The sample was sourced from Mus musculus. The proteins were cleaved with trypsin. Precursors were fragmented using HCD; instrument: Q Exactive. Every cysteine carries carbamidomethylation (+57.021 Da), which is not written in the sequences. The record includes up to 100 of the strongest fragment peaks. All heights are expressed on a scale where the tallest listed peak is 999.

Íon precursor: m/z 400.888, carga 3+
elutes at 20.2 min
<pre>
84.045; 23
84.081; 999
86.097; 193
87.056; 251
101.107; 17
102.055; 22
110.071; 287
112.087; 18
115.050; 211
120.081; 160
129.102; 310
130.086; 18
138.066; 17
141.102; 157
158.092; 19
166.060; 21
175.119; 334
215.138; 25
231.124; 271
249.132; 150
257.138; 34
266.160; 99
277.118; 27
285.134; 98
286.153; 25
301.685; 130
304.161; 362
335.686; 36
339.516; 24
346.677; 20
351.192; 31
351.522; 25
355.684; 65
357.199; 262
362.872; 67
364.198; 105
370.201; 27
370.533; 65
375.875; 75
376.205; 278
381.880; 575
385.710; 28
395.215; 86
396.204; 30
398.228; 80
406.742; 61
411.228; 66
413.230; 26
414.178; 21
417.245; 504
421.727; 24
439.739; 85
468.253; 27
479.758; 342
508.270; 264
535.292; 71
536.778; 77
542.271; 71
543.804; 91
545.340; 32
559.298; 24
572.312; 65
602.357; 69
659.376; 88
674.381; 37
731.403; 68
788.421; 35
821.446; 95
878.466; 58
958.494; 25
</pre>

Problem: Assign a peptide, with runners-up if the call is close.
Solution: KHFEK(gg)LER
Est. probability: 0.99

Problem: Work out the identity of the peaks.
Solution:
y1 +R	175.119
y2 +E	304.161
y3 +L	417.245
y4 +K(gg)	659.376
y5 +E	788.421
y6 2+ +F	468.253
y7 2+ +H	536.778
b2 +KH	266.160
b3 +F	413.230
b4 +E	542.271
y1-NH3	158.092
y2-H2O	286.153
y5-H2O 2+	385.710
b2-NH3	249.132
b3-NH3	396.204
a1	101.107
parent-NH3 3+	395.215
int HFE	414.178
immonium E-H2O	84.045
immonium K-NH3	84.081
immonium L/I	86.097
immonium E	102.055
immonium H	110.071
immonium R-NH3	112.087
immonium F	120.081